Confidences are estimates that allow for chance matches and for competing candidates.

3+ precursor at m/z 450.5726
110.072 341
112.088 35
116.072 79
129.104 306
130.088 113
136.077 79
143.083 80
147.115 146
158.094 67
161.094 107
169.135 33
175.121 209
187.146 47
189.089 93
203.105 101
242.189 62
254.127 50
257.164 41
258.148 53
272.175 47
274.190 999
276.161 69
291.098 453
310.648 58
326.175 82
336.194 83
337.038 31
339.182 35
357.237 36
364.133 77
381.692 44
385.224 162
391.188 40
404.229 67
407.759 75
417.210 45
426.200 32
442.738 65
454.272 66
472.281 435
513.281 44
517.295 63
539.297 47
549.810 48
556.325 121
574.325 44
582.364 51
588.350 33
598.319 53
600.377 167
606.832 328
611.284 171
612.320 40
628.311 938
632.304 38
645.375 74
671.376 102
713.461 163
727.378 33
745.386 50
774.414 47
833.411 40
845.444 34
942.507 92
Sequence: HNRPAEGALQTR
Confidence: 0.99
Precursor mass error: -0.0 ppm; Matched intensity: 20%; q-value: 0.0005; Protein match: Clathrin heavy chain (Chc, P29742); Location: 573-584
Fragment assignments: 110.072: imm H, 112.088: imm R-NH3, 158.094: y1-NH3, 175.121: y1, 381.692: b7 2+, 391.188: b3-NH3, 404.229: y3, 417.210: b8 2+, 549.810: y10 2+, 588.350: y5, 598.319: y11-NH3 2+, 606.832: y11 2+, 645.375: y6, 774.414: y7, 833.411: b8, 845.444: y8, 942.507: y9

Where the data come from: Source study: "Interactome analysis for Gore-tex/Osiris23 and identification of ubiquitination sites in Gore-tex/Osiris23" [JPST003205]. The sample was sourced from Drosophila melanogaster. Conditions of this sample: strain: Schneider 2 (S2) cells; material: cultured cells; medium: Sf-900II serum-free medium. The sample was digested using trypsin.